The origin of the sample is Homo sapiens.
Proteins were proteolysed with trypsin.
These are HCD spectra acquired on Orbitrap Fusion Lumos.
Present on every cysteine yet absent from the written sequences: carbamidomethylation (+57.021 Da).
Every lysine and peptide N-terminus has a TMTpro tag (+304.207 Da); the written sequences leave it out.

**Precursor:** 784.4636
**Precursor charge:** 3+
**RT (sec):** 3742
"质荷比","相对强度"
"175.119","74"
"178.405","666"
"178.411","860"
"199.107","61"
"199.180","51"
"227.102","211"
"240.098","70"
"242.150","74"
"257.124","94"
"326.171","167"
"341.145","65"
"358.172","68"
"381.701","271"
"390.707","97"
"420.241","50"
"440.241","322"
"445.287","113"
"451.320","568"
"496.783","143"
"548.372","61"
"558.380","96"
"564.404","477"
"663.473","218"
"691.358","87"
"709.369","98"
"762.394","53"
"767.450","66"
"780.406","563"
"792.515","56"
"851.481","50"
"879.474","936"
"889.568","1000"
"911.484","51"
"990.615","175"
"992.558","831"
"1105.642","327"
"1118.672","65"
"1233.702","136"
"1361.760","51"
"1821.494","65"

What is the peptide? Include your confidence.
1) DTTSAVLIQQTPEVIK: very strong

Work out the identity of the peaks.
ion	m/z
y1	451.320
y2	564.404
y3	663.473
y4	792.515
y5	889.568
y5++	445.287
y6	990.615
y7	1118.672
b1	420.241
b4	709.369
b5	780.406
b6	879.474
b7	992.558
b8	1105.642
b9	1233.702
b10	1361.760
b4-H2O	691.358
b5-H2O	762.394
a6	851.481
TP internal	199.107
PE internal	227.102
IQ internal	242.150
QQ internal	257.124
PEV internal	326.171
QQT internal	358.172

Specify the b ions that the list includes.
b1, b4, b5, b6, b7, b8, b9 and b10.